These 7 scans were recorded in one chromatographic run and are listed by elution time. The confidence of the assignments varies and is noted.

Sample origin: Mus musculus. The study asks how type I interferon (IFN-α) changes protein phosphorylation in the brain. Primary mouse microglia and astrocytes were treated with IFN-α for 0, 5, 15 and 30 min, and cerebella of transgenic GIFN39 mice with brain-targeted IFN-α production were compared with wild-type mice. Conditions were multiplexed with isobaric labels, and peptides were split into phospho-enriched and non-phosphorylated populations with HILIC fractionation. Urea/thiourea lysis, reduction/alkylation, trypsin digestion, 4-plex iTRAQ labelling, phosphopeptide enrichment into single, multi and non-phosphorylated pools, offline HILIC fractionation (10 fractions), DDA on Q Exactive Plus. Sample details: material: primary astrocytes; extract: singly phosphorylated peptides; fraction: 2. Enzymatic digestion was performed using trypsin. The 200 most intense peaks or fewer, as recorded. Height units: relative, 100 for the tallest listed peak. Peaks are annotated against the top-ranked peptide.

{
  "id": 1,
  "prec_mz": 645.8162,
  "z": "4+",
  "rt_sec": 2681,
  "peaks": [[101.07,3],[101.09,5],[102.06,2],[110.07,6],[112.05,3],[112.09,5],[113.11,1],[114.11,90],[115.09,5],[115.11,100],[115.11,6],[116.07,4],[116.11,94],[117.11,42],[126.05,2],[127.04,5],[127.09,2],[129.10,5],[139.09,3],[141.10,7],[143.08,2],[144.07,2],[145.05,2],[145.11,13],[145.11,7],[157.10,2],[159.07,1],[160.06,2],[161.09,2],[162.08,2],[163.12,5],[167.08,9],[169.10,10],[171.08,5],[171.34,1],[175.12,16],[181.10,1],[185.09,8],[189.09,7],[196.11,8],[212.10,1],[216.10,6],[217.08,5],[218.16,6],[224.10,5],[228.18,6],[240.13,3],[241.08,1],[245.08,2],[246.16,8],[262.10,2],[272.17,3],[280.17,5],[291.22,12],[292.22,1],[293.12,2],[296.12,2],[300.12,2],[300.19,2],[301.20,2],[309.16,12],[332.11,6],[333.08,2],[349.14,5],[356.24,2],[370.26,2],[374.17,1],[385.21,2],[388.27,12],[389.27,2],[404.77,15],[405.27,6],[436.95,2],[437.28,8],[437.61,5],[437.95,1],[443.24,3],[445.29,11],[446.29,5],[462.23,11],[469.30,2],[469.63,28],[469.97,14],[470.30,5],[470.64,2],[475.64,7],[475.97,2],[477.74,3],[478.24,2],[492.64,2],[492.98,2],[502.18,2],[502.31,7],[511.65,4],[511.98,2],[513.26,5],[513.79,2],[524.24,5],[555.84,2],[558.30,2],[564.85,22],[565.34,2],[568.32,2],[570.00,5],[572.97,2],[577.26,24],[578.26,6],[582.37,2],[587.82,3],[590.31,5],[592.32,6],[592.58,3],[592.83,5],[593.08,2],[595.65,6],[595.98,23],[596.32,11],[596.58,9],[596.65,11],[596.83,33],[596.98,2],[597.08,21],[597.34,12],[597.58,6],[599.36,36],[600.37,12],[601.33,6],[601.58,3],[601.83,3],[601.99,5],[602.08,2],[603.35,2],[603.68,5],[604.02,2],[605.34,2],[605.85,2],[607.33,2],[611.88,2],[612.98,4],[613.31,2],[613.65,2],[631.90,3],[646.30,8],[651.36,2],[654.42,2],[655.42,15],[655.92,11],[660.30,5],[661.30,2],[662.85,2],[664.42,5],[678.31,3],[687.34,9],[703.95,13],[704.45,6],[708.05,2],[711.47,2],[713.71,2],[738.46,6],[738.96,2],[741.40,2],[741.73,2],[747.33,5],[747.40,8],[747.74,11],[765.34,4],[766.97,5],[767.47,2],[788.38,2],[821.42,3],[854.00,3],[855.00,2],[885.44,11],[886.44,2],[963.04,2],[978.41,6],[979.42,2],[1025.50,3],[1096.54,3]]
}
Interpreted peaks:
291.22: y1
388.27: y2
445.29: y3
502.31: y4
599.36: y5
300.19: y5++
246.16: b1
462.23: b3
577.26: b4
678.31: b5
765.34: b6
370.26: y2-H2O
655.42: y9-H3PO4++
703.95: y10-H3PO4++
660.30: b5-H2O
747.33: b6-H2O
978.41: b9-H3PO4
1096.54: b18-H3PO4++
218.16: a1
212.10: PGG internal
309.16: PGGP internal
332.11: SED internal
102.06: Imm-E
145.11: tag ion
114.11: reporter
115.11: reporter
115.11: reporter
116.11: reporter
117.11: reporter
292.22: y1 13C
389.27: y2 13C
446.29: y3 13C
578.26: b4 13C
600.37: y5 13C
655.92: y9-H3PO4++ 13C
661.30: b5-H2O 13C
704.45: y10-H3PO4++ 13C
979.42: b9-H3PO4 13C
Sequence: (+144.10)-TSEDTSSGS(+79.97)PPK(+144.10)K(+144.10)S(+79.97)PGGPK(+144.10)
Certainty: leaning
Runners-up: (+144.10)-TSEDTSS(+79.97)GSPPK(+144.10)K(+144.10)S(+79.97)PGGPK(+144.10) [doubtful]
The doubt is over which residue is modified.

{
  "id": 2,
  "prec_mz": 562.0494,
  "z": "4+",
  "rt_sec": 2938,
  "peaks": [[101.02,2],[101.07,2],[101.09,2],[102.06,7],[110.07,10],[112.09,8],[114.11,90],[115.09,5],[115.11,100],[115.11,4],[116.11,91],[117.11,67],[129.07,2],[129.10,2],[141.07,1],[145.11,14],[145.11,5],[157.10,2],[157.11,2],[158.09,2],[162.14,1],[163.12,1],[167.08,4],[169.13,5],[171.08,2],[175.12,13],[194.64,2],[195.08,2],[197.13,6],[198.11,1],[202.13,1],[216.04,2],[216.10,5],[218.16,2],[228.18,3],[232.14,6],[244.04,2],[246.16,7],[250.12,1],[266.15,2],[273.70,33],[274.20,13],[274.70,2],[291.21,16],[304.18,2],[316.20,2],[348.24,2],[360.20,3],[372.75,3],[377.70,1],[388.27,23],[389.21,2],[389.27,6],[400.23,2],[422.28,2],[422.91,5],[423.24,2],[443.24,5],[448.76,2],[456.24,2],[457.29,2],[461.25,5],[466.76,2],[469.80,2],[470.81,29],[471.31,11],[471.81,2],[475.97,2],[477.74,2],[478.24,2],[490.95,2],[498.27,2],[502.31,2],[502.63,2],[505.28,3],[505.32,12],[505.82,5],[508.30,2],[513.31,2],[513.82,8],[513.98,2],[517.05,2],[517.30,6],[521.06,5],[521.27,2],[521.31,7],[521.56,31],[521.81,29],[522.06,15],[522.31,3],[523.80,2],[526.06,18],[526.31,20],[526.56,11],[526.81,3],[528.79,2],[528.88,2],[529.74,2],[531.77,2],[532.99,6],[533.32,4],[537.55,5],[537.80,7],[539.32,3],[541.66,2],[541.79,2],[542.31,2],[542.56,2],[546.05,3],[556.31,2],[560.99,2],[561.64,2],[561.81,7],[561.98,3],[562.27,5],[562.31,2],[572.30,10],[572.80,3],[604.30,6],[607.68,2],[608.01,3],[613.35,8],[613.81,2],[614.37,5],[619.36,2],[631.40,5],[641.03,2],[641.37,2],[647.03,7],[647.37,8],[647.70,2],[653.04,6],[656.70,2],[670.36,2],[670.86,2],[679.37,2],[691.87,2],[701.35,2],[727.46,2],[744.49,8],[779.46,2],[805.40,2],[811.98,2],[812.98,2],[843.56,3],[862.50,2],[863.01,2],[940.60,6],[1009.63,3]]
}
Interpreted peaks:
291.21: y1
388.27: y2
194.64: y2++
631.40: y4
316.20: y4++
744.49: y5
372.75: y5++
843.56: y6
422.28: y6++
940.60: y7
470.81: y7++
246.16: b1
360.20: b2
461.25: b3
614.37: y4-NH3
727.46: y5-NH3
1009.63: y8-H3PO4
505.32: y8-H3PO4++
443.24: b3-H2O
604.30: b9-H3PO4++
218.16: a1
537.55: precursor-H3PO4++++
546.05: precursor-CH4SO++++
112.09: Imm-R-NH3
145.11: tag ion
114.11: reporter
115.11: reporter
115.11: reporter
116.11: reporter
117.11: reporter
389.27: y2 13C
471.31: y7++ 13C
471.81: y7++ 13C2
505.82: y8-H3PO4++ 13C
537.80: precursor-H3PO4++++ 13C
Sequence: (+144.10)-TNTM(+15.99)NGSK(+144.10)S(+79.97)PVISRPK(+144.10)
Certainty: fairly confident
Mass error: +1.0 ppm | Order not shown by the fragments: M4-S9, S13-R14

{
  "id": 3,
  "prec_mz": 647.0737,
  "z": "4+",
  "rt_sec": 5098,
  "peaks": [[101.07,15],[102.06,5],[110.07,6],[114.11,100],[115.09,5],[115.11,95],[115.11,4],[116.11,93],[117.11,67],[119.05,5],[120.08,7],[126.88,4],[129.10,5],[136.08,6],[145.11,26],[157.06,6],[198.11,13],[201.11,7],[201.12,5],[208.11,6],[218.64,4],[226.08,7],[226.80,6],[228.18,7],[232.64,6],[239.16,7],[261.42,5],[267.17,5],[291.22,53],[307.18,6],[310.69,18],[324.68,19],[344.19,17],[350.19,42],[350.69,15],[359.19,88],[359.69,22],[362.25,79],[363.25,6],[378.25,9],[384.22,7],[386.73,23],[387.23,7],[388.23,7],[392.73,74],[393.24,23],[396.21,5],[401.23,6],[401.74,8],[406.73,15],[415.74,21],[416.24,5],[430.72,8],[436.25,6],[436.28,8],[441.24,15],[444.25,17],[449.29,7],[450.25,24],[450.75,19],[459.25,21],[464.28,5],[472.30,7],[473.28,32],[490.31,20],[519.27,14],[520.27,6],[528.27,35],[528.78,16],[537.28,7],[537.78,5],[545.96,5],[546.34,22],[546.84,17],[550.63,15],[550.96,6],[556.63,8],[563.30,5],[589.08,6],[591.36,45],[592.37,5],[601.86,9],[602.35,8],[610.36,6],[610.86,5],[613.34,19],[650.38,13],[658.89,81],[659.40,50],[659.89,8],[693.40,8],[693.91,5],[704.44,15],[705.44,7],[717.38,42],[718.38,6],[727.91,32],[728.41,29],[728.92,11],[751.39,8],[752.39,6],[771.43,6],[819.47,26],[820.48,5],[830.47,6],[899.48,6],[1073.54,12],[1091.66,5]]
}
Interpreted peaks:
291.22: y1
362.25: y2
490.31: y3
591.36: y4
704.44: y5
819.47: y6
1091.66: y7
546.34: y7++
610.36: y8++
658.89: y9++
464.28: b2
232.64: b2++
324.68: b4++
472.30: y3-H2O
473.28: y3-NH3
401.23: y6-H2O++
601.86: y8-NH3++
650.38: y9-NH3++
693.40: y10-H3PO4++
717.38: b5-H3PO4
359.19: b5-H3PO4++
830.47: b6-H3PO4
415.74: b6-H3PO4++
459.25: b7-H3PO4++
436.28: a2
201.12: IS internal
388.23: K(+144.10)D internal
613.34: PQK(+144.10)D internal
101.07: Imm-Q
136.08: Imm-Y
145.11: tag ion
114.11: reporter
115.11: reporter
115.11: reporter
116.11: reporter
117.11: reporter
359.69: b5-H3PO4++ 13C
363.25: y2 13C
416.24: b6-H3PO4++ 13C
546.84: y7++ 13C
592.37: y4 13C
610.86: y8++ 13C
659.40: y9++ 13C
659.89: y9++ 13C2
693.91: y10-H3PO4++ 13C
705.44: y5 13C
718.38: b5-H3PO4 13C
820.48: y6 13C
Sequence: (+144.10)-RYPSS(+79.97)ISSS(+79.97)PQK(+144.10)DLTQAK(+144.10)
Certainty: fairly confident
Mass error: -0.3 ppm | Order not shown by the fragments: R1-Y2, P3-S4, S5-S9

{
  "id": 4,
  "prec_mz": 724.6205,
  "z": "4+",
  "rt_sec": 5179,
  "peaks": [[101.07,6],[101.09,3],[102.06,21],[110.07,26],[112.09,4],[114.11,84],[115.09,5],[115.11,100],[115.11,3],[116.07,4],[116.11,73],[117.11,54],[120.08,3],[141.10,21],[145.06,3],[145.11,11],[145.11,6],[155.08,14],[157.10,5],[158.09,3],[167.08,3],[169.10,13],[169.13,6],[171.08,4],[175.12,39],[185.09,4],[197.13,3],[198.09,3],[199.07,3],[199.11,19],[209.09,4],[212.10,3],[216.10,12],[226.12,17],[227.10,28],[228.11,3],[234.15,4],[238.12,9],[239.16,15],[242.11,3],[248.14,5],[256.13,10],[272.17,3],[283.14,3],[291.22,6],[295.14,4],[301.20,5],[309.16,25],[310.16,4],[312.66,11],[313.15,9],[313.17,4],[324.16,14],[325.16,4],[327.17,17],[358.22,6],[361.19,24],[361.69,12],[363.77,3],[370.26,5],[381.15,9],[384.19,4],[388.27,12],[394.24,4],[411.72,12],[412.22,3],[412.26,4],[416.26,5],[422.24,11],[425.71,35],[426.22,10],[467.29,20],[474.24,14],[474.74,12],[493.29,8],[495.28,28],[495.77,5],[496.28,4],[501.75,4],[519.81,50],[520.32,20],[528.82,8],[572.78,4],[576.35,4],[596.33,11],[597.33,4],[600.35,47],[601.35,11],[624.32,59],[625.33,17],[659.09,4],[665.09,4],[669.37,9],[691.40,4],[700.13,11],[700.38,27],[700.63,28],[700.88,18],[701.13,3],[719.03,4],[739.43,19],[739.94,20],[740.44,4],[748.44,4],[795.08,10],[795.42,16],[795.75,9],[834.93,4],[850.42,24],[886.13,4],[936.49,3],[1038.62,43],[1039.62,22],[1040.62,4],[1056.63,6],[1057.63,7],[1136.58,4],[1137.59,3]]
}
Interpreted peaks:
175.12: y1
416.26: y3
600.35: y5
1136.58: y8
358.22: b2
495.28: b3
248.14: b3++
624.32: b4
312.66: b4++
361.19: b5++
850.42: b6
425.71: b6++
474.24: b7++
158.09: y1-NH3
669.37: y6-H3PO4
1038.62: y8-H3PO4
519.81: y8-H3PO4++
576.35: y9-H3PO4++
739.43: y13-H3PO4++
572.78: b10-H2O++
467.29: a3
596.33: a4
700.13: precursor-H3PO4++++
141.10: PA-CO internal
145.06: SG internal
155.08: PG internal
157.10: SP-CO internal
167.08: SP-H2O internal
169.10: PA internal
185.09: SP internal
198.09: SQ-H2O internal
199.11: EP-CO internal
209.09: EP-H2O internal
216.10: SQ internal
226.12: PGA internal
227.10: EP internal
238.12: PAS-H2O internal
242.11: SPG internal
256.13: PAS internal
295.14: PSQ-H2O internal
313.15: PSQ internal
324.16: PEP internal
327.17: PGAT internal
370.26: PK(+144.10) internal
381.15: NHE internal
384.19: PASGA internal
101.07: Imm-Q
102.06: Imm-E
110.07: Imm-H
112.09: Imm-R-NH3
145.11: tag ion
114.11: reporter
115.11: reporter
115.11: reporter
116.11: reporter
117.11: reporter
228.11: EP internal 13C
313.17: b4++ 13C
325.16: PEP internal 13C
361.69: b5++ 13C
426.22: b6++ 13C
474.74: b7++ 13C
496.28: b3 13C
520.32: y8-H3PO4++ 13C
597.33: a4 13C
601.35: y5 13C
625.33: b4 13C
700.38: precursor-H3PO4++++ 13C
700.63: precursor-H3PO4++++ 13C2
700.88: precursor-H3PO4++++ 13C3
739.94: y13-H3PO4++ 13C
740.44: y13-H3PO4++ 13C2
1039.62: y8-H3PO4 13C
1040.62: y8-H3PO4 13C2
1137.59: y8 13C
Sequence: (+144.10)-VNHEPEPASGASPGATIPK(+144.10)S(+79.97)PSQLR
Certainty: confident
Mass error: -0.1 ppm | Order not shown by the fragments: V1-N2, A8-I17, P18-S20, P21-S22, Q23-L24

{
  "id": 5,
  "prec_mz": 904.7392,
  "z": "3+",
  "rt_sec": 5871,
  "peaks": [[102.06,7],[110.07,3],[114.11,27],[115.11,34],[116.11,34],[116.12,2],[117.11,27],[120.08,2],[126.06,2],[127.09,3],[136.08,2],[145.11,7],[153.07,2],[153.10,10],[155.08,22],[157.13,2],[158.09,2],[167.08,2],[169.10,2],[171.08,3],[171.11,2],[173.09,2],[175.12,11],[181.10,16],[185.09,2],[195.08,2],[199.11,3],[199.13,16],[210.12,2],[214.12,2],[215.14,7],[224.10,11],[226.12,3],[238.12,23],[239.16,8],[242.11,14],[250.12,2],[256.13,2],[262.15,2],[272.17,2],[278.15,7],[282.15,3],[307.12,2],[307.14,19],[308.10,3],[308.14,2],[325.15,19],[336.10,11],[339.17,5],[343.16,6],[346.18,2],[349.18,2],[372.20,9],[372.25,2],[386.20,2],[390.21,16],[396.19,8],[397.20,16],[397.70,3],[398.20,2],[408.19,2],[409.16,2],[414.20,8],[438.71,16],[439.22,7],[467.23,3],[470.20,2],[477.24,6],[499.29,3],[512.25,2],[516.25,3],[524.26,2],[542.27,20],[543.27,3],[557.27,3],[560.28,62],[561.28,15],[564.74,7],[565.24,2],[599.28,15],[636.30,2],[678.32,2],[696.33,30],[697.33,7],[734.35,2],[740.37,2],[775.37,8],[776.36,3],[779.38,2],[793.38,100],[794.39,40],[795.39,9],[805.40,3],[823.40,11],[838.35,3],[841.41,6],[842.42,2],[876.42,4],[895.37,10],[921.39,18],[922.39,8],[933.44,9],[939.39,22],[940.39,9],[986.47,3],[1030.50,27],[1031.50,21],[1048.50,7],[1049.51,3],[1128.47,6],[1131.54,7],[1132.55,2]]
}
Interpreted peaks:
175.12: y1
262.15: y2
349.18: y3
512.25: y4
599.28: y5
696.33: y6
793.38: y7
397.20: y7++
1128.47: y10
564.74: y10++
390.21: b3
477.24: b4
158.09: y1-NH3
678.32: y6-H2O
775.37: y7-H2O
776.36: y7-NH3
876.42: y8-H3PO4
438.71: y8-H3PO4++
933.44: y9-H3PO4
467.23: y9-H3PO4++
1030.50: y10-H3PO4
1131.54: y11-H3PO4
372.20: b3-H2O
560.28: b5-H3PO4
838.35: b7-H2O
939.39: b8-H2O
127.09: PG-CO internal
155.08: PG internal
167.08: PS-H2O internal
171.11: PT-CO internal
173.09: TA internal
181.10: PT-H2O internal
185.09: PS internal
199.11: PT internal
215.14: IT internal
224.10: PGS-H2O internal
238.12: TPG-H2O internal
242.11: PGS internal
256.13: TPG internal
282.15: PPS internal
336.10: PGT(+79.97) internal
343.16: TPGS internal
414.20: PGSTA internal
136.08: Imm-Y
145.11: tag ion
114.11: reporter
115.11: reporter
116.11: reporter
116.12: reporter
117.11: reporter
397.70: y7++ 13C
398.20: y7++ 13C2
439.22: y8-H3PO4++ 13C
561.28: b5-H3PO4 13C
565.24: y10++ 13C
697.33: y6 13C
794.39: y7 13C
795.39: y7 13C2
940.39: b8-H2O 13C
1031.50: y10-H3PO4 13C
1132.55: y11-H3PO4 13C
Sequence: (+144.10)-SGTST(+79.97)PTTPGSTAITPGT(+79.97)PPSYSSR
Certainty: fairly confident
Mass error: +4.0 ppm | Order not shown by the fragments: S1-T3, T5-T15, P16-T18

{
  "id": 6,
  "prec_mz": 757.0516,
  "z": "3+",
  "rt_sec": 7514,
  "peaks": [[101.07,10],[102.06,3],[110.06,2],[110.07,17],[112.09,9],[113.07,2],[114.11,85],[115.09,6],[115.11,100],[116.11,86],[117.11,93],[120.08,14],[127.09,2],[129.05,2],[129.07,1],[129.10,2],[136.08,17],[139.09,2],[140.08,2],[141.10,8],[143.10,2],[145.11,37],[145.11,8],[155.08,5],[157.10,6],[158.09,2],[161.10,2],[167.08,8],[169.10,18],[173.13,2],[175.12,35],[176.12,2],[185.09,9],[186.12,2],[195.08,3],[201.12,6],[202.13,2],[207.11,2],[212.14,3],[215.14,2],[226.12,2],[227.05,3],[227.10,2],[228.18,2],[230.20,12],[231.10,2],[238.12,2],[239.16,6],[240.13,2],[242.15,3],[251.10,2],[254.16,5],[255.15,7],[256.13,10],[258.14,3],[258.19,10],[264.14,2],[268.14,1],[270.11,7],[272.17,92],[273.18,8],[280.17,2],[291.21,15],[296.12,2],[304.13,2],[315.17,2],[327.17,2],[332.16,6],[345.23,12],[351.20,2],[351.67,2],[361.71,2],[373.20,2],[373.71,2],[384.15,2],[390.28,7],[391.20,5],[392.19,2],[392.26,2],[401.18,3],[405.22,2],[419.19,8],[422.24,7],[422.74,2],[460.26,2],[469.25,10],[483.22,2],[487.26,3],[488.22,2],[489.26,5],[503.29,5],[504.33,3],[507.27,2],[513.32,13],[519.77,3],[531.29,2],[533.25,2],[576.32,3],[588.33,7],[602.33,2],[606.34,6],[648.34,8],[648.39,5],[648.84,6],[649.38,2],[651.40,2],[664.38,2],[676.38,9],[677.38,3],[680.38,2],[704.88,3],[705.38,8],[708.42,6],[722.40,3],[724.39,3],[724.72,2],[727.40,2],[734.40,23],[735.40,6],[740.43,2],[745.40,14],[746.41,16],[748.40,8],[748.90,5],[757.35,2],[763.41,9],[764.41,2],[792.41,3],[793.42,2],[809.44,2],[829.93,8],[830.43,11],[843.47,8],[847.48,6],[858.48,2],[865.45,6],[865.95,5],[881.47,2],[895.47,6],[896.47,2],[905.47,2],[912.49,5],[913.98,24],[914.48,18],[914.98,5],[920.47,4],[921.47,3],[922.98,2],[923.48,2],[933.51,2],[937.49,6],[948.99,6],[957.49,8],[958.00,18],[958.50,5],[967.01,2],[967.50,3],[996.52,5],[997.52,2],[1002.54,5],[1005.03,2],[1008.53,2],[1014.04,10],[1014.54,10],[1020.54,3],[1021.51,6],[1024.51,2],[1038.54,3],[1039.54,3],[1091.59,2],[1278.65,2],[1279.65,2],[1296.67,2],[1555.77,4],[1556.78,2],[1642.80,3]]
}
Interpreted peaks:
175.12: y1
272.17: y2
258.19: b1
345.23: b2
513.32: b4
676.38: b5
763.41: b6
933.51: b8
1020.54: b9
158.09: y1-NH3
254.16: y2-H2O
255.15: y2-NH3
469.25: y4-H3PO4
722.40: y6-H3PO4
361.71: y6-H3PO4++
809.44: y7-H3PO4
405.22: y7-H3PO4++
937.49: y9-H3PO4
1038.54: y10-H3PO4
519.77: y10-H3PO4++
576.32: y11-H3PO4++
648.34: y13-H3PO4++
704.88: y14-H3PO4++
748.40: y15-H3PO4++
829.93: y16-H3PO4++
865.45: y17-H3PO4++
913.98: y18-H3PO4++
957.49: y19-H3PO4++
745.40: b6-H2O
858.48: b7-H2O
1002.54: b9-H2O
230.20: a1
648.39: a5
724.39: precursor-H3PO4+++
129.07: GA internal
141.10: PA-CO internal
157.10: SP-CO internal
167.08: SP-H2O internal
169.10: PA internal
173.13: SL-CO internal
185.09: SP internal
201.12: SL internal
215.14: LT internal
238.12: SPA-H2O internal
240.13: SLG-H2O internal
251.10: YS internal
256.13: SPA internal
258.14: SLG internal
332.16: PAY internal
419.19: SPAY internal
101.07: Imm-Q
112.09: Imm-R-NH3
136.08: Imm-Y
145.11: tag ion
114.11: reporter
115.11: reporter
116.11: reporter
117.11: reporter
176.12: y1 13C
202.13: SL internal 13C
273.18: y2 13C
648.84: y13-H3PO4++ 13C
677.38: b5 13C
724.72: precursor-H3PO4+++ 13C
748.90: y15-H3PO4++ 13C
764.41: b6 13C
830.43: y16-H3PO4++ 13C
865.95: y17-H3PO4++ 13C
914.48: y18-H3PO4++ 13C
914.98: y18-H3PO4++ 13C2
1039.54: y10-H3PO4 13C
Sequence: (+144.10)-LSPAYSLGSLTGASPRQS(+79.97)PR
Certainty: fairly confident
Runners-up: (+144.10)-LSPAYSLGSLTGAS(+79.97)PRQSPR [doubtful]
The doubt is over which residue is modified.
Mass error: -2.5 ppm | Order not shown by the fragments: P3-A4, L7-G8, L10-S18

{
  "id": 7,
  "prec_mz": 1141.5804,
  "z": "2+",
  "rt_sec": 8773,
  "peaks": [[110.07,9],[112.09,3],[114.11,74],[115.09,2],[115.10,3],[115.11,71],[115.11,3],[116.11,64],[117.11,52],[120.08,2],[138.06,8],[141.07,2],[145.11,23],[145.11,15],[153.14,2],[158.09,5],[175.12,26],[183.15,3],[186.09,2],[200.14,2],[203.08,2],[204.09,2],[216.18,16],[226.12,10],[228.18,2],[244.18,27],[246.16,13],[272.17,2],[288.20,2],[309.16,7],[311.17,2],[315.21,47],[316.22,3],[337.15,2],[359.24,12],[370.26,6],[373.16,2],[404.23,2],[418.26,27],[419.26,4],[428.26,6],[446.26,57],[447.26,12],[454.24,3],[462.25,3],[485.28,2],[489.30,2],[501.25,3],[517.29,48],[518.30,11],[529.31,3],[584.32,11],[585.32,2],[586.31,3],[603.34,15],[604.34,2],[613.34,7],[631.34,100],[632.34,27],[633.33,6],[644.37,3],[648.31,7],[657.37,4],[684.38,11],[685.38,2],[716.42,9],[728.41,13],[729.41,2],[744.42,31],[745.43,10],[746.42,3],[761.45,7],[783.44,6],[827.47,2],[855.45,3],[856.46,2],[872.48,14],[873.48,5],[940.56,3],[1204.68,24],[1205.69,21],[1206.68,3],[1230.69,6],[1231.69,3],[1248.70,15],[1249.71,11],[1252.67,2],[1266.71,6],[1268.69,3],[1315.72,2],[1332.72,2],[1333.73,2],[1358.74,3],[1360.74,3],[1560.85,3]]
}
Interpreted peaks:
175.12: y1
246.16: y2
359.24: y3
244.18: b1
315.21: b2
446.26: b3
517.29: b4
631.34: b5
744.42: b6
872.48: b7
158.09: y1-NH3
428.26: y4-H3PO4
529.31: y5-H3PO4
657.37: y7-H3PO4
728.41: y8-H3PO4
827.47: y9-H3PO4
940.56: y10-H3PO4
648.31: y12-H2O++
855.45: b7-NH3
216.18: a1
418.26: a3
489.30: a4
603.34: a5
716.42: a6
186.09: AN internal
203.08: AM internal
226.12: QP internal
373.16: PQM(+15.99) internal
112.09: Imm-R-NH3
145.11: tag ion
114.11: reporter
115.10: reporter
115.11: reporter
115.11: reporter
116.11: reporter
117.11: reporter
316.22: b2 13C
419.26: a3 13C
447.26: b3 13C
518.30: b4 13C
604.34: a5 13C
632.34: b5 13C
729.41: y8-H3PO4 13C
745.43: b6 13C
856.46: b7-NH3 13C
Sequence: (+144.10)-VAMANIQPQM(+15.99)LVAGATS(+79.97)IAR
Certainty: fairly confident
Runners-up: (+144.10)-VAMANIQPQM(+15.99)LVAGAT(+79.97)SIAR [doubtful]
The doubt is over which residue is modified.
Mass error: +0.7 ppm | Order not shown by the fragments: P8-S17